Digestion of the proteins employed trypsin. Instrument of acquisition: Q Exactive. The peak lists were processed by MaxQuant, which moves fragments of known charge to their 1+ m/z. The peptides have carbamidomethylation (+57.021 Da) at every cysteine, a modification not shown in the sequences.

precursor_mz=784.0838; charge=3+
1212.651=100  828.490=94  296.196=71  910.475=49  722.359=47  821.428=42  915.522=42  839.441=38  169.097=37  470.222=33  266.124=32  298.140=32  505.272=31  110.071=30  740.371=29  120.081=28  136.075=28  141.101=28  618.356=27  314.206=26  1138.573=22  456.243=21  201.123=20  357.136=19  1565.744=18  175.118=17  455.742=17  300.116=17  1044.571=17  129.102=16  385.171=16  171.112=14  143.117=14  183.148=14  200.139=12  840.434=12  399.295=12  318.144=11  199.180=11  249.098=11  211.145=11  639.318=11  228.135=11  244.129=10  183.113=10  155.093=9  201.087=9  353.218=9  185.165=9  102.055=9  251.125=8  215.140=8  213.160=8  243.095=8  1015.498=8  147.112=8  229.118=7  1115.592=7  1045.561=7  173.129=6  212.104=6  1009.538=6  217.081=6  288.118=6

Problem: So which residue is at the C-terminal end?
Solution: Arginine, written R.

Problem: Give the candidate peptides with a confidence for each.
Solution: HQPLYTVAVEPAESPIITQTR [0.99]

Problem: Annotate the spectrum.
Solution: E immonium = 102.06; H immonium = 110.07; Y immonium = 136.08; int PA-CO = 141.10; int VA-CO = 143.12; int PA = 169.10; int VA = 171.11; int TV-CO = 173.13; y1 = 175.12; int TV-H2O = 183.11; int PL-CO = 183.15; int AE = 201.09; int TV = 201.12; int PL = 211.15; int IT = 215.14; int ES = 217.08; int VE = 229.12; b2-NH3 = 249.10; b2 = 266.12; int AES = 288.12; int EPA = 298.14; int PAES = 385.17; b8²⁺ = 455.74; y4 = 505.27; y5 = 618.36; b5 = 639.32; b6-H2O = 722.36; b6 = 740.37; b7-H2O = 821.43; y7 = 828.49; b7 = 839.44; b8 = 910.48; y8 = 915.52; b9 = 1009.54; y9 = 1044.57; y10 = 1115.59; b10 = 1138.57; y11 = 1212.65

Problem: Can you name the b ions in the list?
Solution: b2, b5, b6, b7, b8, b9 and b10.